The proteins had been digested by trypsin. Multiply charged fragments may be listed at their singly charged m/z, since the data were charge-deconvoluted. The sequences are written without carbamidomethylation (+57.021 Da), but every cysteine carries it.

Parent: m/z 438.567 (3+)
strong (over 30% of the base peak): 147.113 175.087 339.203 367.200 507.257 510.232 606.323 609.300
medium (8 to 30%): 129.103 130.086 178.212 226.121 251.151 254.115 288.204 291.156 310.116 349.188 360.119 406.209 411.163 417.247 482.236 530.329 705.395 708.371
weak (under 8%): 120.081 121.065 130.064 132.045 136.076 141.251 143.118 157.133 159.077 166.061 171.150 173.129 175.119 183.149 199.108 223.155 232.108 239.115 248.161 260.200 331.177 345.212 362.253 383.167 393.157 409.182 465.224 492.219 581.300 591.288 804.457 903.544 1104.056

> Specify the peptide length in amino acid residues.
12 residues.

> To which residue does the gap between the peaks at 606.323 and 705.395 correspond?
With a residue mass of 99.068, valine (V) matches the gap of 99.072.

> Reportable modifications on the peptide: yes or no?
Yes. Modification(s): oxidation on W11.

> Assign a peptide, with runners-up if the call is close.
TGDHVVVVTGW[+15.9949]K (very likely)

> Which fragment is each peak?
129.103 → y1-H2O
130.086 → y1-NH3
147.113 → y1
159.077 → b2
310.116 → int. GDH
331.177 → y2-H2O
349.188 → y2
383.167 → a4
393.157 → b4-H2O
406.209 → y3
409.182 → int. GDHV
411.163 → b4
482.236 → a5
492.219 → b5-H2O
507.257 → y4
510.232 → b5
591.288 → b6-H2O
606.323 → y5
609.300 → b6
705.395 → y6
708.371 → b7
804.457 → y7

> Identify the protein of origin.
Pyruvate kinase (LOC113500423, A0A7E5W8P4, Trichoplusia ni), residues 510 to 521.

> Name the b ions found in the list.
b2, b4, b5, b6 and b7.

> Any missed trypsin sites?
None.

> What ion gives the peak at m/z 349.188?
You are looking at y2 at m/z 349.188, which corresponds to the last 2 residues (WK), charge 1+.